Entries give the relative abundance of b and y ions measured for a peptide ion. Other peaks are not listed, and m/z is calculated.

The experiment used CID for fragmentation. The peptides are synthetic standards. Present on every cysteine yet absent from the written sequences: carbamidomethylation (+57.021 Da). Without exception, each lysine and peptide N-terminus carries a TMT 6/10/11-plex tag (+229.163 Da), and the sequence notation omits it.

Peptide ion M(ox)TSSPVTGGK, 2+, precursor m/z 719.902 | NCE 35
(376.276 39) y1
(377.206 27) b1
(433.297 14) y2
(437.763 2) y7^2+
(478.253 12) b2
(481.279 2) y8^2+
(490.319 41) y3
(531.803 7) y9^2+
(565.285 15) b3
(591.366 49) y4
(652.317 48) b4
(749.370 4) b5
(787.488 100) y6
(848.439 18) b6
(874.520 35) y7
(949.486 17) b7
(961.552 44) y8
(1006.508 5) b8
(1062.599 45) y9
(1063.529 41) b9

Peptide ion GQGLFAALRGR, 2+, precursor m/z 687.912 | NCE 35
(232.140 16) y2
(286.685 1) y5^2+
(287.192 16) b1
(322.204 2) y6^2+
(388.242 7) y3
(415.250 24) b2
(452.280 1) y8^2+
(472.272 21) b3
(480.791 9) y9^2+
(501.326 20) y4
(544.820 12) y10^2+
(572.363 100) y5
(585.356 45) b4
(600.856 65) b10^2+
(643.400 27) y6
(732.424 43) b5
(790.468 25) y7
(803.461 47) b6
(874.498 51) b7
(903.552 7) y8
(960.574 24) y9
(987.582 31) b8
(1088.632 6) y10
(1143.684 31) b9
(1200.705 44) b10

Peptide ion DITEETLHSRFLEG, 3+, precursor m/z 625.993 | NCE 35
(345.197 11) b1
(423.217 37) y7^2+
(458.281 11) b2
(465.234 9) y4
(479.759 11) y8^2+
(530.283 31) y9^2+
(559.329 40) b3
(584.806 34) b8^2+
(594.804 77) y10^2+
(659.325 9) y11^2+
(688.371 74) b4
(706.373 49) b10^2+
(708.367 100) y6
(709.849 43) y12^2+
(766.391 54) y13^2+
(779.907 29) b11^2+
(817.414 51) b5
(836.449 66) b12^2+
(845.426 89) y7
(900.970 29) b13^2+
(918.462 40) b6
(958.510 11) y8
(1031.546 31) b7
(1059.558 6) y9

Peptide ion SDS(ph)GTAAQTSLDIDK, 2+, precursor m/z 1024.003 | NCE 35
(317.202 5) b1
(376.276 100) y1
(432.229 32) b2
(491.303 13) y2
(510.792 3) y7^2+
(599.228 4) b3
(604.387 50) y3
(610.340 5) y9^2+
(645.859 23) y10^2+
(656.249 6) b4
(696.383 9) y11^2+
(719.414 29) y4
(724.893 10) y12^2+
(757.297 12) b5
(808.393 13) y13^2+
(828.334 15) b6
(832.498 20) y5
(865.906 16) y14^2+
(899.371 37) b7
(919.530 35) y6
(1027.429 9) b8
(1128.477 13) b9
(1148.636 19) y8
(1215.509 7) b10
(1219.673 28) y9
(1290.710 20) y10
(1328.593 12) b11
(1391.758 8) y11
(1443.620 23) b12
(1448.779 40) y12
(1556.704 10) b13
(1615.778 11) y13
(1671.731 34) b14

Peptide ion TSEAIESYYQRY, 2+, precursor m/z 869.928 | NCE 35
(331.218 12) b1
(338.182 4) y2
(418.250 12) b2
(466.241 6) y3
(547.292 50) b3
(618.330 54) b4
(629.304 13) y4
(704.823 2) y11^2+
(731.414 54) b5
(779.391 100) b11^2+
(792.367 15) y5
(860.456 79) b6
(879.400 83) y6
(947.488 31) b7
(1008.442 44) y7
(1110.552 27) b8
(1121.526 29) y8
(1192.563 65) y9
(1273.615 27) b9
(1321.606 13) y10
(1401.674 12) b10
(1408.638 37) y11